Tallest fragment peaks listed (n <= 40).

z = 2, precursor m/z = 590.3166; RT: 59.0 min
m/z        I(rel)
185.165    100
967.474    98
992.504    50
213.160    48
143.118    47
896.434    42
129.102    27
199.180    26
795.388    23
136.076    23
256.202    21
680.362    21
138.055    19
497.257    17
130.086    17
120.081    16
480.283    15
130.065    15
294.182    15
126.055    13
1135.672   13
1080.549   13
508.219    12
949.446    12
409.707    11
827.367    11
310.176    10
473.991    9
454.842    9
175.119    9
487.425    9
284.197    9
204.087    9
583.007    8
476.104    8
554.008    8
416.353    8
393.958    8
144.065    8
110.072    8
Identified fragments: 294.182 (y2); 480.283 (y4); 680.362 (y6); 795.388 (y7); 896.434 (y8); 967.474 (y9); 1080.549 (y10); 213.160 (b2); 284.197 (b3); 129.102 (y1-H2O); 130.086 (y1-NH3); 185.165 (a2); 256.202 (a3); 120.081 (immonium F)
Interpretation: VLATDAESVFK
Chance of being right: 99%
PTMs: none | Mass error: +0.3 ppm | Matched intensity: 55% | Cleavage: one end was not made by the enzyme

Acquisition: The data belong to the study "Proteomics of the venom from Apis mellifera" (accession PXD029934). Origin (species): Apis mellifera. Recorded for this sample: material: crude venom. The protease here was trypsin. Spectra from Q Exactive HF-X.